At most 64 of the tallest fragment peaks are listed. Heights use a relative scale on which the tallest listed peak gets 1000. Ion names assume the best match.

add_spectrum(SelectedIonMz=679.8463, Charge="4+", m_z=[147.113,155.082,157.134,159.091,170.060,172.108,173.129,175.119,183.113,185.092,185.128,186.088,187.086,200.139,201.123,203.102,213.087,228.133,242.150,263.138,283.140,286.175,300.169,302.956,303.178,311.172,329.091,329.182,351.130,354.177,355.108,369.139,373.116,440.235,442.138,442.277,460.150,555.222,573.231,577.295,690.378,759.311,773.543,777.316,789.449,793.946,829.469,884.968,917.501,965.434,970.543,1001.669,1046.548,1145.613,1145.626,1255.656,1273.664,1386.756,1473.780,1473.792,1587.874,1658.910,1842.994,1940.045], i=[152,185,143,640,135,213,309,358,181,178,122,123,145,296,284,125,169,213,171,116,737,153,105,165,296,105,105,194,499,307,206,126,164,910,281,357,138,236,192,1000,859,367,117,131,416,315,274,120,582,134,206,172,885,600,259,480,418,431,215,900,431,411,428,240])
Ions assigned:
mz,ion
577.30,y4
440.24,y3
1473.79,y12
1046.55,y8
690.38,y5
283.14,int(PGQ)
159.09,imm(W)
1145.61,y9
917.50,y7
1255.66,y10-H2O
1386.76,y11
1842.99,y16
1273.66,y10
789.45,y6
759.31,b6-H2O
175.12,y1
793.95,y13++
173.13,int(SL-CO)
354.18,int(PGQA)
200.14,int(QV-CO)
303.18,y2
201.12,int(SL)
829.47,y14++
1940.05,y17
228.13,int(QV)
329.18,int(SLQ)
573.23,b5-H2O
155.08,int(PG)
183.11,int(SL-H2O)
242.15,int(LQ)
213.09,b2-H2O
373.12,b3-H2O
157.13,int(AL-CO)
460.15,b4-H2O
777.32,b6
203.10,a2
186.09,int(GQ)
185.13,int(AL)
884.97,y15-NH3++
311.17,int(SLQ-H2O)
300.17,int(LW)
Suggested sequence: ETC[+57.0215]SLWPGQALSLQVEQVLHHQR
Assignment confidence: almost certain, 99%
Modified residues: carbamidomethylation on C3 | Monoisotopic mass: 2715.3551 Da | Matched intensity: 75% | Cleavages seen: 16 of 22 | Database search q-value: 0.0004 | From protein: Spermidine synthase (Srm, A0A8C2M5T6) | Protein positions: 23-45 | Taxon: Cricetulus griseus | Order taken from the database: E1-W6, G8-Q9

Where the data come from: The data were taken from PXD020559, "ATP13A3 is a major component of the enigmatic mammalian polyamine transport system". The sample was sourced from Cricetulus griseus. The study asks why mutant Chinese hamster ovary cells (CHO-MG) take up less polyamine and resist the polyamine synthesis inhibitor MGBG. Label-free membrane proteomics compared four biological replicates each of wild-type CHO and CHO-MG cells, alongside genome sequencing and knockdown or complementation of ATP13A3. The sample: strain: CHO cells; material: cells; extract: membrane fraction. Protein digestion was performed with trypsin. The spectra were recorded on Q Exactive HF. Multiply charged fragments may be listed at their singly charged m/z, since the data were charge-deconvoluted.